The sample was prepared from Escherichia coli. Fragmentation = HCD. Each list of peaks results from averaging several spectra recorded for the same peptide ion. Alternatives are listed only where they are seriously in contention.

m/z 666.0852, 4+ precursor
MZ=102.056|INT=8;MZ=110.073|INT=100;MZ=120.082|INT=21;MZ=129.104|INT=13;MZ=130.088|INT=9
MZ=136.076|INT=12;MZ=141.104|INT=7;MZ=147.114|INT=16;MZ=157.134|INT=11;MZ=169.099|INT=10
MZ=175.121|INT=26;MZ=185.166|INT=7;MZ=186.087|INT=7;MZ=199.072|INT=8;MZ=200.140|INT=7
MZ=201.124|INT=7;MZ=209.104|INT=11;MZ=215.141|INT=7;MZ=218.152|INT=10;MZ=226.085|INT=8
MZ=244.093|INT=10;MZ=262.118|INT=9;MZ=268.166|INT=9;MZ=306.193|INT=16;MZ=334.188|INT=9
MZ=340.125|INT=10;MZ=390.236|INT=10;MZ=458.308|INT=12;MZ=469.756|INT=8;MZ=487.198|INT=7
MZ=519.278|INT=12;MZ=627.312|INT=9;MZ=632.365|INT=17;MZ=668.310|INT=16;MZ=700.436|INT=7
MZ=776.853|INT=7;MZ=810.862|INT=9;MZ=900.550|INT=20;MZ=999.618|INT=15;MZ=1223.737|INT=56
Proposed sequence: ENNFALPAVNCVGTDSINAVLETAAK
Confidence: about even
Matched peaks: {"147.114": "y1", "218.152": "y2", "390.236": "y4", "519.278": "y5", "632.365": "y6", "244.093": "b2", "129.104": "y1-H2O", "130.088": "y1-NH3", "200.140": "y2-H2O", "201.124": "y2-NH3", "226.085": "b2-H2O", "340.125": "b3-H2O", "487.198": "b4-H2O", "102.056": "a1", "268.166": "internal PAV", "120.082": "immonium F"}